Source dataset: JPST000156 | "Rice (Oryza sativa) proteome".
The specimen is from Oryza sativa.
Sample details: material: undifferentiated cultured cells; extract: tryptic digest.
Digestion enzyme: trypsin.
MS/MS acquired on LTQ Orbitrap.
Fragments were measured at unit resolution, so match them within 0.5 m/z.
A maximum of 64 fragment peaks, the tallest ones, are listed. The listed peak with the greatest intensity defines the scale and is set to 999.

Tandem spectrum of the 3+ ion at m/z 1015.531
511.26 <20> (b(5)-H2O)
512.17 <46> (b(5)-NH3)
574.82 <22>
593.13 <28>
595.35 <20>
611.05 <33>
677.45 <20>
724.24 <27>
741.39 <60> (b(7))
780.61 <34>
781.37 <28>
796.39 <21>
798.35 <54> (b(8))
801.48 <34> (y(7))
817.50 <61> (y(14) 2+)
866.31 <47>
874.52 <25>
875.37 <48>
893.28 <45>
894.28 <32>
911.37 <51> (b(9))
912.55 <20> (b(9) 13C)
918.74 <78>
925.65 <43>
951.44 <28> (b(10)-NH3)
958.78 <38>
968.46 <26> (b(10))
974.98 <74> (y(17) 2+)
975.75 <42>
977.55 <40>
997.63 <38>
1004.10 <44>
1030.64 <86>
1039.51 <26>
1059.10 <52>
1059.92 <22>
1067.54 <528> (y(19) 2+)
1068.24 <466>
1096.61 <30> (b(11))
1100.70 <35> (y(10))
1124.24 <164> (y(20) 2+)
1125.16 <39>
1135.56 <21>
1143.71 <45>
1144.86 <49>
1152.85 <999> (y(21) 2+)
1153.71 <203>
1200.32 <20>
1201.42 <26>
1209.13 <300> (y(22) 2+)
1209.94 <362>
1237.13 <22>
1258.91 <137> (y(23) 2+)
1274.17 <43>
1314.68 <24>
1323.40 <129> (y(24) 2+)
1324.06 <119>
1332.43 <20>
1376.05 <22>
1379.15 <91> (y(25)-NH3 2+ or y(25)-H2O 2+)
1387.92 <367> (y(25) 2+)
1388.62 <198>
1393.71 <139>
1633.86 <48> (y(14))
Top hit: NGVEEVLGLGQLSDFEKEGLENLKGELK 0.99
Modifications: none | Theoretical neutral mass: 3043.5714 Da | Intensity explained: 55% | Bond coverage: 12 of 27 | Organism: Oryza sativa | Neutral mass: 3043.571 Da